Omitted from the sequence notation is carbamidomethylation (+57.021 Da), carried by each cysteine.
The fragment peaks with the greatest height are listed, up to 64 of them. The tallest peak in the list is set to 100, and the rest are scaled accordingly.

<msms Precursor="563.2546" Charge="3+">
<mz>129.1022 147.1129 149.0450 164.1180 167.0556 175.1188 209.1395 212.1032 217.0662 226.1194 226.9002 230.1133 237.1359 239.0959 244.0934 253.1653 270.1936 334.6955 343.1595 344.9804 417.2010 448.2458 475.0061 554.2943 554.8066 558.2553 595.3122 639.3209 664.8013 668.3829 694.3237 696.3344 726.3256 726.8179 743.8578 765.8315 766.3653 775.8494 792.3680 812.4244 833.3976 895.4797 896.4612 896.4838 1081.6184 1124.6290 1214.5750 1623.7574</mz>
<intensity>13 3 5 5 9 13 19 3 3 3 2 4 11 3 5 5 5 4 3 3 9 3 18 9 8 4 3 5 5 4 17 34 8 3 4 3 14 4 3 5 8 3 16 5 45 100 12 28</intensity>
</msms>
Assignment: HVDQVM[Oxidation]EHGEYATR 99%
Calculated monoisotopic mass: 1686.7420 Da | Precursor error: -0.0 ppm | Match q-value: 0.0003 | Observed mass: 1686.742 Da | Order not shown by the fragments: D3-M6, E10-T13
Marked peaks: y1 at 175.12, a2 at 209.14, b2 at 237.14, y7++ at 417.20, y5 at 639.32, y6 at 696.33, b6 at 726.33, y13-CH4SO++ at 743.86, y13++ at 775.85, y7 at 833.40

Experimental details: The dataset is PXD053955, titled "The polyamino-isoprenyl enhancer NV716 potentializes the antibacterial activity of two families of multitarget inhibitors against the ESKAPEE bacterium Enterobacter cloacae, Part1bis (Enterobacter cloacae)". This one is from Enterobacter cloacae. Conditions of this sample: strain: ATCC 23355; material: cell lysate; extract: streptavidin enrichment of click-labelled proteins. The enzyme used for digestion was trypsin. Data were collected on Q Exactive Plus. Fragment m/z values are singly charged equivalents where a charge could be assigned, and as recorded otherwise.